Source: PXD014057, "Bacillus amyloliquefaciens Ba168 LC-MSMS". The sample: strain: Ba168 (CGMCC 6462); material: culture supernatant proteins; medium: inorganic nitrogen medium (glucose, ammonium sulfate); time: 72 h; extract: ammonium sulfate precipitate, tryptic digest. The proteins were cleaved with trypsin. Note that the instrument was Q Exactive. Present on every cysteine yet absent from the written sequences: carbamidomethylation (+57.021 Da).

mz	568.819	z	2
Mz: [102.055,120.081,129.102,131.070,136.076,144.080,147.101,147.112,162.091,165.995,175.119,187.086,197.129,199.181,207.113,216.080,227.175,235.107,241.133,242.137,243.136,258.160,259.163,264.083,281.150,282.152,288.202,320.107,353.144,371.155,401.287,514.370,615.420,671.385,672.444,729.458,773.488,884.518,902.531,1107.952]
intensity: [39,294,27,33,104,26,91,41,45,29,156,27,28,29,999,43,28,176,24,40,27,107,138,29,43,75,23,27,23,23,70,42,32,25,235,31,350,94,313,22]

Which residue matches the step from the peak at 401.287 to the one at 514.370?
The gap equals 113.083 and corresponds to leucine or isoleucine (L/I), which has a residue mass of 113.084.

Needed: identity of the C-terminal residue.
Arginine [R].

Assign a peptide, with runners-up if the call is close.
SFETGTLLLR (confidence 99%)

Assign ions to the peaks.
175.119  y1+ +R
288.202  y2+ +L
401.287  y3+ +L
514.370  y4+ +L
615.420  y5+ +T
672.444  y6+ +G
773.488  y7+ +T
902.531  y8+ +E
235.107  b2+ +SF
884.518  y8-H2O+
207.113  a2+
199.181  internal LL-CO
227.175  internal LL
102.055  E immonium
120.081  F immonium

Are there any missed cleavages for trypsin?
No missed cleavages.

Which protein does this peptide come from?
Oxidoreductase (BKP66_18525, A0AAP7T9Z7), residues 4 to 13 (other genes whose proteins hold it: 1).

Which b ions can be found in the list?
b2.